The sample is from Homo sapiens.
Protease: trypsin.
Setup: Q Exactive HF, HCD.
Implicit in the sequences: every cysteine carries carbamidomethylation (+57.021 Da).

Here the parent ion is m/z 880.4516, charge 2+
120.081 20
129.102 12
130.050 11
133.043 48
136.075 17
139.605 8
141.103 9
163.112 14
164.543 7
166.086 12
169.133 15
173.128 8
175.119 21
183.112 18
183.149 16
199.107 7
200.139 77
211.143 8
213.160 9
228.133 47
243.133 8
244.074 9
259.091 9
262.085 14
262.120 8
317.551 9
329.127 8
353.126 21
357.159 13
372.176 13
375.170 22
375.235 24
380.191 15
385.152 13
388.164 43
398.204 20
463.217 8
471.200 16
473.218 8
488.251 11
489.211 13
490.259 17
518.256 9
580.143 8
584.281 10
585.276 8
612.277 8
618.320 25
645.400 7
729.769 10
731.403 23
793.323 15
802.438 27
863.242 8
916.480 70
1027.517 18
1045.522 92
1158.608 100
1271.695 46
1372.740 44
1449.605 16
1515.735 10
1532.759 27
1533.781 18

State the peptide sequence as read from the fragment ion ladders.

Precursor (2+) at m/z 880.4516: neutral mass 1758.889 Da.

y series, C-terminal end first, starting from the mass of water plus a proton (19.018):
y1 175.119: +156.101 = R
y3 375.235: +200.116 = perhaps L/I + S, or T + V (order unknown)
y4 490.259: +115.024 = D
y5 618.320: +128.061 = Q
y6 731.403: +113.083 = L/I
y7 802.438: +71.035 = A
y8 916.480: +114.042 = N
y9 1045.522: +129.042 = E
y10 1158.608: +113.086 = L/I
y11 1271.695: +113.087 = L/I
y12 1372.740: +101.045 = T
y13 1532.759: +160.019 = C(+57.02)
From the final y ion to the whole peptide (MH+): 227.14 = perhaps A + R, or L/I + N, or Q + V (order unknown)

b ladder, starting at 1.007 for a proton, read from the N-terminus:
b2 228.133: +227.126 = perhaps A + R, or L/I + N, or Q + V (order unknown)
b3 388.164: +160.031 = C(+57.02)
b4 489.211: +101.047 = T

Result: [227.126 Da]CTLLENALQD[200.116 Da]R, incomplete where a mass is shown. Any L could be I.

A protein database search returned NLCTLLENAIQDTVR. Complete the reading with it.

227.126: NL, 227.127 by calculation
200.116: TV, 200.116 by calculation
The whole peptide comes to 1758.893 Da, against 1758.889 measured.

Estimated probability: 99%
Fragment ions: [(133.043, "immonium C(cam)"), (175.119, "y1"), (200.139, "a2"), (228.133, "b2"), (243.133, "int LE"), (244.074, "int CT-H2O"), (262.085, "int CT"), (357.159, "int LCT-H2O"), (375.170, "int LCT"), (375.235, "y3"), (388.164, "b3"), (471.200, "b4-H2O"), (488.251, "int LCTL"), (489.211, "b4"), (490.259, "y4"), (584.281, "b5-H2O"), (585.276, "b5-NH3"), (618.320, "y5"), (731.403, "y6"), (802.438, "y7"), (916.480, "y8"), (1027.517, "y9-H2O"), (1045.522, "y9"), (1158.608, "y10"), (1271.695, "y11"), (1372.740, "y12"), (1515.735, "y13-NH3"), (1532.759, "y13")]